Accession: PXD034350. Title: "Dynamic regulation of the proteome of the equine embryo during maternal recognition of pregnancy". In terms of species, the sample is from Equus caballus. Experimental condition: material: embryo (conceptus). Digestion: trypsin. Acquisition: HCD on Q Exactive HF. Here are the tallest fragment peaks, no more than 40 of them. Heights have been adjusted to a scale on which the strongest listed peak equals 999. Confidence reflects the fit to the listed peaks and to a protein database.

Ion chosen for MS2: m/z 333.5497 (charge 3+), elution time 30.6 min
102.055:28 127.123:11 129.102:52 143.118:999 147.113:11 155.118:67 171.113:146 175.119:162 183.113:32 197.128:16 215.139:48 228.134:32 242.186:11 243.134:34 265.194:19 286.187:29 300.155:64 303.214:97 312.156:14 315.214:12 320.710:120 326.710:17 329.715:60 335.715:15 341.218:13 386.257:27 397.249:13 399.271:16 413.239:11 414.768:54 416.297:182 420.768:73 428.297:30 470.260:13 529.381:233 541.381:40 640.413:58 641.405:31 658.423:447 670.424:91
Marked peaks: 102.06 imm. E, 129.10 y1-H2O, 147.11 y1, 265.19 y4²⁺, 286.19 y2-NH3, 303.21 y2, 320.71 y5-H2O²⁺, 329.72 y5²⁺, 341.22 b3, 399.27 y3-NH3, 416.30 y3, 470.26 b4, 529.38 y4, 640.41 y5-H2O, 658.42 y5
Call: QIVELIRK
Estimated confidence: firm
Modifications: none; Calculated mass: 997.6284 Da; Precursor mass error: -1.1 ppm; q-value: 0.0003; Protein: 5' exonuclease Apollo (DCLRE1B, A0A9L0TNA1); Position in protein: 164-171; Organism: Equus caballus; Observed mass: 997.627 Da; Order not shown by the fragments: Q1-V3